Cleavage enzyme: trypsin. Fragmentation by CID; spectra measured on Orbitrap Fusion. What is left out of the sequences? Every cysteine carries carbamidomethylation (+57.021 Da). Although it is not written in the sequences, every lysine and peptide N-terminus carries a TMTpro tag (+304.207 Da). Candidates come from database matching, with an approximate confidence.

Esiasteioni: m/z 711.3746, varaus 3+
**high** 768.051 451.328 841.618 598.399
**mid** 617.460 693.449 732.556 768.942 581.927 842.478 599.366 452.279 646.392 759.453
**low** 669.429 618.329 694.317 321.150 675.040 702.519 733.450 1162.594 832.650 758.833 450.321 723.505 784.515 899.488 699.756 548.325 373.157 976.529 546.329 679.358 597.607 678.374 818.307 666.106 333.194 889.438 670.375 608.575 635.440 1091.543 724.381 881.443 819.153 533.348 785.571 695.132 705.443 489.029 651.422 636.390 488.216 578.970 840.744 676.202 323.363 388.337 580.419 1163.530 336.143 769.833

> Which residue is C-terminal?
Lysine (K).

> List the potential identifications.
  DLLSNEDAADDAFK: 99%

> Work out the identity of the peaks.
[(451.328, "y1"), (598.399, "y2"), (646.392, "b3"), (669.429, "y3"), (733.450, "b4"), (1162.594, "b8"), (899.488, "y5"), (976.529, "b6"), (1091.543, "b7"), (881.443, "y5-H2O"), (533.348, "b2"), (705.443, "a4"), (651.422, "y3-H2O")]